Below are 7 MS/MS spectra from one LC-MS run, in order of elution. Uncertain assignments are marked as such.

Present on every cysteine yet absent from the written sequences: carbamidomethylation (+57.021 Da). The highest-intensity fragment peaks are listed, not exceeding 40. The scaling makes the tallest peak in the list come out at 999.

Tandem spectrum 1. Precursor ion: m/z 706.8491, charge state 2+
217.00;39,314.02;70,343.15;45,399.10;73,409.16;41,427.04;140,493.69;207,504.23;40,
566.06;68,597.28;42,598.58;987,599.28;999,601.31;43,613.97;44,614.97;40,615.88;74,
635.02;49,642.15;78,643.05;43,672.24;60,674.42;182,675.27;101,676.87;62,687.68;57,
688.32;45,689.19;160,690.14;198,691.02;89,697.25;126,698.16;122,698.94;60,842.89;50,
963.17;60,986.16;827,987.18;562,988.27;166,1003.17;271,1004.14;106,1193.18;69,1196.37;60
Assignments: 343.15 y3 +PVK, 986.16 y9, 493.69 y9++, 1196.37 y11 +PI, 599.28 y11++, 217.00 b2 +SE, 314.02 b3 +P, 427.04 b4 +I, 409.16 b4-H2O, 635.02 b6-H2O, 399.10 a4, 987.18 y9 M+1
Putative IDs: {"SEPIPESNSEPVK": "40%"}

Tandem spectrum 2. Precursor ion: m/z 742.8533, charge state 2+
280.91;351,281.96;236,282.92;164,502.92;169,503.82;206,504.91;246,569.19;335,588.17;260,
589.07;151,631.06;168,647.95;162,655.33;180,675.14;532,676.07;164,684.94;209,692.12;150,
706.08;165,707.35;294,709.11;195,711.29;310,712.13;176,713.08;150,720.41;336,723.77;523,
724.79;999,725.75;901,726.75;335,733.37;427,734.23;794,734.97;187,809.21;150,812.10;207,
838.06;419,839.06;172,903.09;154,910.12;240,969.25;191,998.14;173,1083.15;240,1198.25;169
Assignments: 809.21 y7, 720.41 y6-H2O, 734.23 precursor-H2O++
Putative IDs: {"TGQSNSTASTDLFR": "50%"}

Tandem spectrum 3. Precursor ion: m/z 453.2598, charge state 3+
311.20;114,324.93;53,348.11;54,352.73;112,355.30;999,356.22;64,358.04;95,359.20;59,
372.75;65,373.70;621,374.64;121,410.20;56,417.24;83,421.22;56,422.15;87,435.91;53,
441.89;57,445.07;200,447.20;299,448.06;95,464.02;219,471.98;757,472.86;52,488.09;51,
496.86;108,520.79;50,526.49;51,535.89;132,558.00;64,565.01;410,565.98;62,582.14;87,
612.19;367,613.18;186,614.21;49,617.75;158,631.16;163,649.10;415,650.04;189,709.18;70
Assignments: 612.19 y6, 709.18 y7 +P, 355.30 y7++, 535.89 b4, 649.10 b5 +I, 373.70 b6++ +P, 422.15 b7++ +P, 471.98 b8++ +V, 631.16 b5-H2O, 447.20 precursor-H2O+++, 613.18 y6 M+1, 650.04 b5 M+1
Putative IDs: {"WHPDIPPVVAVK": "60%"}

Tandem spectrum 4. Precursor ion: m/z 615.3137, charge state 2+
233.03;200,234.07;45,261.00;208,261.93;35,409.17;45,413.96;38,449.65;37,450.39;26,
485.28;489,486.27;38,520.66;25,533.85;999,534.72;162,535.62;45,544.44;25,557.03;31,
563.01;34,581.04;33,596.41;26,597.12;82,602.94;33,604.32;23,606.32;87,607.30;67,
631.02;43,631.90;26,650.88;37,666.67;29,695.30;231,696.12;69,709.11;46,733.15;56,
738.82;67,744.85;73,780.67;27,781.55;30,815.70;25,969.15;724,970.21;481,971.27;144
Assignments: 581.04 y5, 709.11 y6 +Q, 969.15 y8 +PY, 485.28 y8++, 533.85 y9++ +P, 261.00 b2 +YP, 563.01 y5-H2O, 631.02 b5-H2O, 233.03 a2, 606.32 precursor-H2O++, 970.21 y8 M+1
Putative IDs: {"YPPYQSIFSK": "55%"}

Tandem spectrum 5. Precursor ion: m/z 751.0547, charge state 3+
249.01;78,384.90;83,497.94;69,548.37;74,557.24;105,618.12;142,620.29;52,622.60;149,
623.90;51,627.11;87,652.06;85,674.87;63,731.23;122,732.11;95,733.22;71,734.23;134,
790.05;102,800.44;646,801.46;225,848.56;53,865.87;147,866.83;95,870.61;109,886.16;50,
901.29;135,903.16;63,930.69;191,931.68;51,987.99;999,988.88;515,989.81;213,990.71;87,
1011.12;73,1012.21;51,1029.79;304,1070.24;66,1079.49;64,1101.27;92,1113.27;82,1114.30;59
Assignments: 548.37 y9++, 800.44 y13++, 865.87 y14++ +M, 930.69 y15++ +E, 987.99 y16++ +D, 652.06 b5, 731.23 b6-H2O, 618.12 b10-H2O++, 1029.79 b17-H2O++, 249.01 a2, 627.11 y5 or b10++
Putative IDs: {"LYDEMPLFFPQKDPLEIR": "90%"}

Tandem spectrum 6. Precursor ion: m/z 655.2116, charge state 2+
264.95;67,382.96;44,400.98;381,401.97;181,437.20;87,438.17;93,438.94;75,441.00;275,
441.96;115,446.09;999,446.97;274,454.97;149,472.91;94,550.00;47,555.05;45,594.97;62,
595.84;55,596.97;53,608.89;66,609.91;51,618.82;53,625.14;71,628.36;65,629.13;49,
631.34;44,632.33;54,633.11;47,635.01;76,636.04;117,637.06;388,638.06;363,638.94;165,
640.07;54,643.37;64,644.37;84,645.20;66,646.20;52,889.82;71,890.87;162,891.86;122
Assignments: no assignments
Putative IDs: unidentified

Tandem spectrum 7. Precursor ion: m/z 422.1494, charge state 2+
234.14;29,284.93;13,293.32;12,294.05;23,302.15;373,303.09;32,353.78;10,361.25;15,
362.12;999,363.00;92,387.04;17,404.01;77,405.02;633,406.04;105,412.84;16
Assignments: no assignments
Putative IDs: not identified

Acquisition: Protease: trypsin. The experiment used CID for fragmentation. Low-resolution MS/MS; allow 0.5 m/z on fragment masses.